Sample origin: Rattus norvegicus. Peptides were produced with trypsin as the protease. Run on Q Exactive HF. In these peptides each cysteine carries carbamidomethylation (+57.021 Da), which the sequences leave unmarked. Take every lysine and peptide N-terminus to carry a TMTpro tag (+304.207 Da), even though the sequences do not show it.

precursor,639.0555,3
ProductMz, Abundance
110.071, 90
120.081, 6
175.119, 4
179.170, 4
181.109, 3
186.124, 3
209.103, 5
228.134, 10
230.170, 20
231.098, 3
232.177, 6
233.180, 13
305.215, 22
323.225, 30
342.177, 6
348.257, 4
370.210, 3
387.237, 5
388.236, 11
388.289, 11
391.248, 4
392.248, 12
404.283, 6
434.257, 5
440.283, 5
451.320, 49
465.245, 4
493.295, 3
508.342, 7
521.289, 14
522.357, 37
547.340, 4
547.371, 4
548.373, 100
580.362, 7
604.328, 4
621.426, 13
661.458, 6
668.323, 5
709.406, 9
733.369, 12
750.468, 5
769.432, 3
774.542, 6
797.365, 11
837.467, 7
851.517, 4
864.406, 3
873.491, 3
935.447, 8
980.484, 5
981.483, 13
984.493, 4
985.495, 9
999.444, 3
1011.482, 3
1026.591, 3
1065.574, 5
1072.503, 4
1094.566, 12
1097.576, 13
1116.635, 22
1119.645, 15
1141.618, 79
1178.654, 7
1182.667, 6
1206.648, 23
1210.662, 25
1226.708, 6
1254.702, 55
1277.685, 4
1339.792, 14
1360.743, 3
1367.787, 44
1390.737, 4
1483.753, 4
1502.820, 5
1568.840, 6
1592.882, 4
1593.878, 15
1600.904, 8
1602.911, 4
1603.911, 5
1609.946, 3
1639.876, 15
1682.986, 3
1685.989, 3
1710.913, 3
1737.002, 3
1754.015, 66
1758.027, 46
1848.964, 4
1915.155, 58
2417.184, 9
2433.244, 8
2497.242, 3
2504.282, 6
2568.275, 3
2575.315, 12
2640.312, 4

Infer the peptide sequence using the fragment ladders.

Precursor at m/z 639.0555 and 3+, hence neutral mass 1914.145 Da.

The y ladder begins at 19.018 (water plus a proton) and is read from the C-terminus:
y1 451.320: +432.302 = K(+304.21)
y2 548.373: +97.053 = P
y3 661.458: +113.085 = L/I
y4 774.542: +113.084 = L/I
Final y -> MH+: 1140.61 = a gap of unknown composition

Reading from the N-terminal end, the b series starts at a proton (1.007):
b1 465.245: +464.238 = C(+57.02) with the terminal +304.21
b3 1026.591: +561.346 = a gap, perhaps E + K(+304.21)
b4 1141.618: +115.027 = D
b5 1254.702: +113.084 = L/I
b6 1367.787: +113.085 = L/I
What remains between the final b ion and the whole peptide (MH+, less water)? 529.35 = a gap, perhaps K(+304.21) + P

That gives C<gap 561.346>DLLPK; these steps do not settle the rest. I and L are not distinguished.

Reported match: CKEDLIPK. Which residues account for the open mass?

- K(tmtpro)E: calculated 561.345, observed 561.346
The peptide's calculated mass is 1914.143 Da.

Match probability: 99%
Labelled peaks: [(548.373, "y2"), (1141.618, "b4"), (1915.155, "parent"), (1254.702, "b5"), (451.320, "y1"), (1367.787, "b6"), (305.215, "intact tag"), (1339.792, "a6"), (661.458, "y3"), (774.542, "y4"), (1226.708, "a5"), (465.245, "b1"), (1026.591, "b3")]